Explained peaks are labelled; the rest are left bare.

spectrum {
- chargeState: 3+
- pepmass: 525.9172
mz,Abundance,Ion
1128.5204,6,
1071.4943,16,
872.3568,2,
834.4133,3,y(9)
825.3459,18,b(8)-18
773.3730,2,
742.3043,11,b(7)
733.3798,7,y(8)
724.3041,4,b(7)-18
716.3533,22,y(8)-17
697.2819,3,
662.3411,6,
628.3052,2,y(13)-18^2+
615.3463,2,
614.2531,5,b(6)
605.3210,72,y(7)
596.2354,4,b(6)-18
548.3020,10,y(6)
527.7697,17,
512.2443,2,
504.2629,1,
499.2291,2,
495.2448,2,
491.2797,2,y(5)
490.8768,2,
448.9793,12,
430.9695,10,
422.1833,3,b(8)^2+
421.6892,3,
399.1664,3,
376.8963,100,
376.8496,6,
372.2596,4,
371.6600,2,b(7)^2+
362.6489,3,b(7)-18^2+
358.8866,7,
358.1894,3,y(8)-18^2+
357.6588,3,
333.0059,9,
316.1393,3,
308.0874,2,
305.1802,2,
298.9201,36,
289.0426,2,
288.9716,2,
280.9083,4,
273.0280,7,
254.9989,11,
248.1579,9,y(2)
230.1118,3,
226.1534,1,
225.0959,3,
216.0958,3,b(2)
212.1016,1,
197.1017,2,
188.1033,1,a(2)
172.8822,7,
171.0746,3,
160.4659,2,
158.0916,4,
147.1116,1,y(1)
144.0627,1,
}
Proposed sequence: (cam)-ASSHSSQTQGGGSVTK [0.60]; or ASSH(cam)SSQTQGGGSVTK [0.10]
Too few site-determining ions to place the modification firmly.

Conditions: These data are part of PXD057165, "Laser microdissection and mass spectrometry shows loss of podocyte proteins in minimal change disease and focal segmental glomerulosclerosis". Sampled organism(s): Homo sapiens. The sample: material: kidney glomeruli (laser-microdissected, FFPE biopsy); clinical group: control (time zero kidney transplant). Digest: trypsin. Instrument | Q Exactive.